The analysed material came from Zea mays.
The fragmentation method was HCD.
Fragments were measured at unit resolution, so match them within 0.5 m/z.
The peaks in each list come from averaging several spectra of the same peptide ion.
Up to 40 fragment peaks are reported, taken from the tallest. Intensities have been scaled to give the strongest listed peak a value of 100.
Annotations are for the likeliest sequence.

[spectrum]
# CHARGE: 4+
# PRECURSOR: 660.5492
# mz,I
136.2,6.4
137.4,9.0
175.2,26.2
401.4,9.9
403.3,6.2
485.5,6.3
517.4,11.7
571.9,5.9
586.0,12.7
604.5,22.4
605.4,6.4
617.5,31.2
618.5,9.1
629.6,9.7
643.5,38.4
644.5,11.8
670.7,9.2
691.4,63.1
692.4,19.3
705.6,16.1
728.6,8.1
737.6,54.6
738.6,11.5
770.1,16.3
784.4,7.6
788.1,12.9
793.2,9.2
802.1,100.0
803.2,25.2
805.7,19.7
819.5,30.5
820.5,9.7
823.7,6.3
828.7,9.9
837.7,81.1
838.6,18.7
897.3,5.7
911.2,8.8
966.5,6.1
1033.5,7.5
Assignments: 802.1 (b15(2+)), 837.7 (b16(2+)), 691.4 (y6), 737.6 (b14(2+)), 819.5 (y7), 175.2 (y1), 604.5 (y5), 692.4 (y6+i), 586.0 (b11(2+)), 517.4 (y4), 828.7 (b16-H2O(2+) or y23(3+)), 820.5 (y7+i), 629.6 (b12(2+)), 793.2 (b15-H2O(2+)), 911.2 (b17(2+)), 728.6 (b14-H2O(2+)), 784.4 (b22(3+)), 1033.5 (b10), 605.4 (y5+i), 485.5 (b5), 403.3 (y3), 966.5 (y8)
Matches:
1. RAGSIGQM[Oxidation]SEHSTDEAFQSSNLDR - confident, 99%
Formula: C105H167N35O43S
Calculated monoisotopic mass: 2638.1678 Da
Intensity explained: 66%
Backbone bonds with an ion: 14 of 23
Order not shown by the fragments: R1-I5, G6-E10, T13-D14